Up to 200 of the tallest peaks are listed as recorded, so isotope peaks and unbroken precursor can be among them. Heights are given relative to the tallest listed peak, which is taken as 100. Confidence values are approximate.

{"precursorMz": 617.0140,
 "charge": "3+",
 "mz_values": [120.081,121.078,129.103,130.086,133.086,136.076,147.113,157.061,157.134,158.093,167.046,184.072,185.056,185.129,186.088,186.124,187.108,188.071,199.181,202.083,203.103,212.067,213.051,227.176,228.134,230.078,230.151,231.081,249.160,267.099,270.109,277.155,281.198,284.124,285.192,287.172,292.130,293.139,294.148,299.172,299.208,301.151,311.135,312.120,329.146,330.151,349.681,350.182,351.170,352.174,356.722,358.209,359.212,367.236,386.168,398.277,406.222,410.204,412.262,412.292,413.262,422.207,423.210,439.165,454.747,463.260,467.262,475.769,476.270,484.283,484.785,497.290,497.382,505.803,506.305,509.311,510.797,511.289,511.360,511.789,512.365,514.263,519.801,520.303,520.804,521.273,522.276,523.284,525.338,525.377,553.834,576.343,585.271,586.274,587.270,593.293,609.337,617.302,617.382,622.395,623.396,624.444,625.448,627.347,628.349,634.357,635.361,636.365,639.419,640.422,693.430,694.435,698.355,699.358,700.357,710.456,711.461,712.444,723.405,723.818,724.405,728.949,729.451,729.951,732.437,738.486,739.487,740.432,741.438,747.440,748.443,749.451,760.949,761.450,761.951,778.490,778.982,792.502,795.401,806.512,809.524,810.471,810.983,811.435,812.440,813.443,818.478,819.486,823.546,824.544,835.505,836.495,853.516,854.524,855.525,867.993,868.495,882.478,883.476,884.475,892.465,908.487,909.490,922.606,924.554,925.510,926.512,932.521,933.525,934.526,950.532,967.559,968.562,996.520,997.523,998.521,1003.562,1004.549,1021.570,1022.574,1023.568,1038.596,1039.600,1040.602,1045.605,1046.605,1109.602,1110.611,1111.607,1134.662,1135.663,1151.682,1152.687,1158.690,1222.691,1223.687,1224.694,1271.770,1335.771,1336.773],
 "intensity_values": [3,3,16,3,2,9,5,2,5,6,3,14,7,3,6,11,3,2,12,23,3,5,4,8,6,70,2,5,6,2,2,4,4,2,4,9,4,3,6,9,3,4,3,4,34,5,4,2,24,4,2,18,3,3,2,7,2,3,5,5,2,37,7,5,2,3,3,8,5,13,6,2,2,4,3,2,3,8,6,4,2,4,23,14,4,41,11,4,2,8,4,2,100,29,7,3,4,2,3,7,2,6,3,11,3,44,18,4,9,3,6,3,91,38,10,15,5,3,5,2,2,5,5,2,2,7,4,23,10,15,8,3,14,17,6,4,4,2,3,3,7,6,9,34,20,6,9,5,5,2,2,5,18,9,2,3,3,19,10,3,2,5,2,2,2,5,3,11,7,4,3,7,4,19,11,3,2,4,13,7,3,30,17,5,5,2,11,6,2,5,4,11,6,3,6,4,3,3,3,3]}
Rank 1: NDVGKLLLNALLYAGM(+15.99)K
Confidence: 0.99
Modified residues: oxidation on M16
Chemical formula: C83H141N21O24S
Precursor error: +1.2 ppm
Intensity explained: 85%
Backbone bonds with an ion: 16 of 16
Neutral mass: 1848.020 Da
Order not fixed by the main ion series: none
Annotation: 129.10 y1-18, 130.09 y1-17, 136.08 immonium Y, 147.11 y1, 157.13 internal AL-28, 158.09 internal NA-28, 185.13 internal AL, 186.09 internal NA, 186.12 internal GK, 199.18 internal LL-28, 202.08 a2, 212.07 b2-18, 213.05 b2-17, 227.18 internal LL, 228.13 internal LN, 230.08 b2, 230.15 y2-64, 231.08 b2 13C, 249.16 internal LY-28, 277.16 internal LY, 285.19 internal VGK, 287.17 y3-64, 292.13 internal YAG, 293.14 y5^2+, 294.15 y2, 299.17 internal LNA, 299.21 internal GKL, 301.15 a3, 311.14 b3-18, 312.12 b3-17, 329.15 b3, 330.15 b3 13C, 349.68 y6^2+, 350.18 y6^2+ 13C, 351.17 y3, 352.17 y3 13C, 358.21 y4-64, 359.21 y4-64 13C, 386.17 b4, 398.28 internal VGKL, 406.22 y7^2+, 412.26 internal LLNA, 412.29 internal GKLL, 413.26 internal LLNA 13C, 422.21 y4, 423.21 y4 13C, 439.17 internal YAGM(+15.99), 475.77 b9-17^2+, 476.27 b9-17^2+ 13C, 484.28 b9^2+, 484.79 b9^2+ 13C, 510.80 b10-18^2+, 511.29 b10-17^2+, 511.79 b10-17^2+ 13C, 514.26 b5, 519.80 b10^2+, 520.30 b10^2+ 13C, 520.80 b10^2+ 13C2, 521.27 y5-64, 522.28 y5-64 13C, 523.28 y5-64 13C2, 576.34 b11^2+, 585.27 y5, 586.27 y5 13C, 587.27 y5 13C2, 609.34 b6-18, 627.35 b6, 628.35 b6 13C, 634.36 y6-64, 635.36 y6-64 13C, 636.37 y6-64 13C2, 698.36 y6, 699.36 y6 13C, 700.36 y6 13C2, 712.44 a7, 723.41 b7-17, 724.41 b7-17 13C, 728.95 y14-64^2+, 729.45 y14-64^2+ 13C, 729.95 y14-64^2+ 13C2, 732.44 y13^2+, 740.43 b7, 741.44 b7 13C, 747.44 y7-64, 748.44 y7-64 13C, 749.45 y7-64 13C2, 760.95 y14^2+, 761.45 y14^2+ 13C, 761.95 y14^2+ 13C2, 811.44 y7, 812.44 y7 13C, 813.44 y7 13C2, 818.48 y8-64, 819.49 y8-64 13C, 835.51 b8-18, 836.50 b8-17, 853.52 b8, 854.52 b8 13C, 855.53 b8 13C2, 867.99 y16^2+, 868.50 y16^2+ 13C, 882.48 y8, 883.48 y8 13C, 884.48 y8 13C2, 932.52 y9-64, 933.53 y9-64 13C, 934.53 y9-64 13C2, 950.53 b9-17, 967.56 b9, 968.56 b9 13C, 996.52 y9, 997.52 y9 13C, 998.52 y9 13C2, 1021.57 b10-17, 1022.57 b10-17 13C, 1023.57 b10-17 13C2, 1038.60 b10, 1039.60 b10 13C, 1040.60 b10 13C2, 1045.61 y10-64, 1046.61 y10-64 13C, 1109.60 y10, 1110.61 y10 13C, 1111.61 y10 13C2, 1134.66 b11-17, 1135.66 b11-17 13C, 1151.68 b11, 1152.69 b11 13C, 1158.69 y11-64, 1222.69 y11, 1223.69 y11 13C, 1224.69 y11 13C2, 1271.77 y12-64, 1335.77 y12, 1336.77 y12 13C

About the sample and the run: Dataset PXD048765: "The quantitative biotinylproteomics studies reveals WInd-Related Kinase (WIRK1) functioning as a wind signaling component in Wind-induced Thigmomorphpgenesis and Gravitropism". Species: Arabidopsis thaliana. Recorded for this sample: material: aerial parts; treatment: wind 4 m/s for 5 min; genotype: MKK1-TurboID transgenic. Recorded on Orbitrap Fusion Lumos.